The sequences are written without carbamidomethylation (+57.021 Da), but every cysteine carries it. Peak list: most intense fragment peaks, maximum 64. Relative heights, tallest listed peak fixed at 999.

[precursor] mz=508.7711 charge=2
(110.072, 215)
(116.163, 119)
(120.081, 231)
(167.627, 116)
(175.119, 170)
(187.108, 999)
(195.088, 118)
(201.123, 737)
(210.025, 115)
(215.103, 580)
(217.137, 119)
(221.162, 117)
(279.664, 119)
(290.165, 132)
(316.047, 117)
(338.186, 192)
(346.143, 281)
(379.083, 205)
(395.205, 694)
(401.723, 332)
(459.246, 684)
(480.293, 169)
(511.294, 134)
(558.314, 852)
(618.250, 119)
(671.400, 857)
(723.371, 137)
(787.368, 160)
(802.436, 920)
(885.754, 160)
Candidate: DVMLVHFR, probability 99%
Modified residues: none | Chemical formula: C46H73N13O11S | Monoisotopic mass: 1015.5273 Da | Error: +0.3 ppm | Matched intensity: 63% | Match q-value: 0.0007 | Taxon: Homo sapiens | Measured neutral mass: 1015.528 Da | Termini: one end was not made by the enzyme
Peak identities: 110.072 is H immonium, 120.081 is F immonium, 175.119 is y1, 187.108 is a2, 215.103 is b2, 279.664 is y4(2+), 346.143 is b3, 401.723 is y6(2+), 459.246 is y3, 558.314 is y4, 671.400 is y5, 802.436 is y6

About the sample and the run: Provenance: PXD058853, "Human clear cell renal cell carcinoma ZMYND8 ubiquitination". The specimen is from Homo sapiens. The study asks how the ubiquitin ligase adaptor SPOP modifies ZMYND8 in clear cell renal cell carcinoma and drives mTOR inhibitor resistance. For this dataset, tagged ZMYND8 was co-expressed with ubiquitin and SPOP in 293T cells and immunopurified (anti-HA or anti-Flag) to map ubiquitination sites. Experimental condition: strain: HEK293T; material: cell lysate immunoprecipitate; genotype: overexpression of tagged ZMYND8, ubiquitin and SPOP. Protein digestion was performed with trypsin. Which instrument? LTQ Orbitrap Elite. Fragment m/z values are singly charged equivalents where a charge could be assigned, and as recorded otherwise.